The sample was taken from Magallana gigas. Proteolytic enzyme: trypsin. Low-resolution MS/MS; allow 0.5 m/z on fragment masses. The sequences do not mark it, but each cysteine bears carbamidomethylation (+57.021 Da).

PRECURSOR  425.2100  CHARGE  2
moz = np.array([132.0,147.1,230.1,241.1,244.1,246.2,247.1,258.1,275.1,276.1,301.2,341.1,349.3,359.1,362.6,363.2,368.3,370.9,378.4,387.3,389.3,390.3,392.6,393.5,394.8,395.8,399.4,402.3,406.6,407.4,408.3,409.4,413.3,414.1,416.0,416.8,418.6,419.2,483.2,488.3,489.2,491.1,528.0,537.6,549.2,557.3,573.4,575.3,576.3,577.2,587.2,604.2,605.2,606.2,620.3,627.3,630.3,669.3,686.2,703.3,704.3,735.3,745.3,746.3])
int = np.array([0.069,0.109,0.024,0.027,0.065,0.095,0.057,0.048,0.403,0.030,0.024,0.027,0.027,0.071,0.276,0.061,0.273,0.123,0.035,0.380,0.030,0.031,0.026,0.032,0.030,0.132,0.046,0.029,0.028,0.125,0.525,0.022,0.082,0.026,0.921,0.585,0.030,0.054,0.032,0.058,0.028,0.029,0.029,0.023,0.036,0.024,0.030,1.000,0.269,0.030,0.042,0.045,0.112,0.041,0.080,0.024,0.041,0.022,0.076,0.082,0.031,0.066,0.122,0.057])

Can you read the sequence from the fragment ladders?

At charge 2+, a precursor m/z of 425.2100 gives a neutral mass of 848.405 Da.

Start at 19.018 (water plus a proton) and follow the y series from the C-terminus:
y1 147.1: +128.1 = K/Q
y2 246.2: +99.1 = V
y4 488.3: +242.1 = possibly E + L/I, or K/Q + N (order not shown)
y5 575.3: +87.0 = S
y6 735.3: +160.0 = C(+57.02)
What is left from the last y ion to MH+: 114.1 = N

The b-ion series, read from the N-terminus, with a start of 1.007 (one proton):
b2 275.1: +274.1 = possibly C(+57.02) + N, or H + H (order not shown)
b4 491.1: +216.0 = possibly D + T, or E + S (order not shown)
b5 604.2: +113.1 = L/I
b6 703.3: +99.1 = V
Going from the last b ion to the whole peptide (MH+ minus water): 128.1 = K/Q

Across the two ladders, b 491.1 to the complement of y 488.3: 129.0 = E

Match: NCSEIVK, calculated mass 848.406 Da. These steps cannot tell L from I or K from Q.

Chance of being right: 0.99
Fragment annotation: y1 at 147.1 | y2 at 246.2 | b2-NH3 at 258.1 | b2 at 275.1 | y6²⁺ at 368.3 | parent-H2O²⁺ at 416.0 | y4 at 488.3 | b4 at 491.1 | y5-H2O at 557.3 | y5 at 575.3 | y5+i at 576.3 | b5-NH3 at 587.2 | b5 at 604.2 | b6-NH3 at 686.2 | b6 at 703.3 | b6+i at 704.3 | y6 at 735.3